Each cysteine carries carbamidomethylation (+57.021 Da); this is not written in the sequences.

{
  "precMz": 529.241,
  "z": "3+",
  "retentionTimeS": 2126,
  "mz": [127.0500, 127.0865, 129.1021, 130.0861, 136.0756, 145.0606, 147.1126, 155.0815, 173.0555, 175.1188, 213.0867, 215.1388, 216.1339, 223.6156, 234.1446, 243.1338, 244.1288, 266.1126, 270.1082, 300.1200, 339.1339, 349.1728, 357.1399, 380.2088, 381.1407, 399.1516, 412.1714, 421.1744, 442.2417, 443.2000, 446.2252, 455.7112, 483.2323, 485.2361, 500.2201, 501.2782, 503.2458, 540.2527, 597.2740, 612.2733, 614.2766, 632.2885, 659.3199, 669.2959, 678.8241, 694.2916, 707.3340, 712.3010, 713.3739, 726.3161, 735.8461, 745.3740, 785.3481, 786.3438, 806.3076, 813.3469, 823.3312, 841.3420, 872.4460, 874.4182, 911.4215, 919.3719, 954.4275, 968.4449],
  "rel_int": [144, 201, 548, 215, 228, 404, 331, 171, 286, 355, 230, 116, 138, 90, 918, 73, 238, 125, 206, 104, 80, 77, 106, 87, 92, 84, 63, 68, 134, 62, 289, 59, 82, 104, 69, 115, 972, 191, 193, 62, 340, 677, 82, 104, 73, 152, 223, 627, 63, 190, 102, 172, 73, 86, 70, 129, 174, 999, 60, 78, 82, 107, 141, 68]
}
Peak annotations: 147.11 [y1 +K], 234.14 [y2 +S], 349.17 [y3 +D], 446.23 [y4 +P], 223.62 [y4²⁺], 503.25 [y5 +G], 632.29 [y6 +E], 745.37 [y7 +L], 874.42 [y8 +E], 678.82 [y13²⁺], 707.33 [y14²⁺ +G], 735.85 [y15²⁺ +G], 173.06 [b2 +DG], 443.20 [b5 +GGR], 500.22 [b6 +G], 597.27 [b7 +P], 712.30 [b8 +D], 841.34 [b9 +E], 421.17 [b9²⁺], 954.43 [b10 +L], 129.10 [y1-H2O], 130.09 [y1-NH3], 216.13 [y2-H2O], 485.24 [y5-H2O], 614.28 [y6-H2O], 694.29 [b8-H2O], 823.33 [b9-H2O], 412.17 [b9-H2O²⁺], 145.06 [a2], 813.35 [a9], 127.09 [int(GP-CO)], 155.08 [int(GP)], 213.09 [int(PD)], 215.14 [int(EL-CO)], 243.13 [int(EL)], 270.11 [int(GPD)], 300.12 [int(PDS)], 357.14 [int(GPDS)], 399.15 [int(GPDE)]
Suggested sequence: DGGGRGPDELEGPDSK
Assignment confidence: confident
Modifications: none; Chemical formula: C63H100N20O28; Calculated mass: 1584.7016 Da; Share of listed intensity explained: 77%; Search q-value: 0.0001; Source protein: Protein PRRC2A (PRRC2A, P48634); Position in protein: 209-224; Protein's organism: Homo sapiens; Observed mass: 1584.701 Da; Order not shown by the fragments: G4-R5

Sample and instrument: Organisms in this study: Homo sapiens and Mus musculus. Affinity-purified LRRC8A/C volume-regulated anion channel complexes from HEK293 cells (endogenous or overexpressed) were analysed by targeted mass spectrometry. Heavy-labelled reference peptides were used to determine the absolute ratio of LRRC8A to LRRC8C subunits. Proteolysis was carried out with trypsin. Mass spectrometer used: Orbitrap Exploris 480.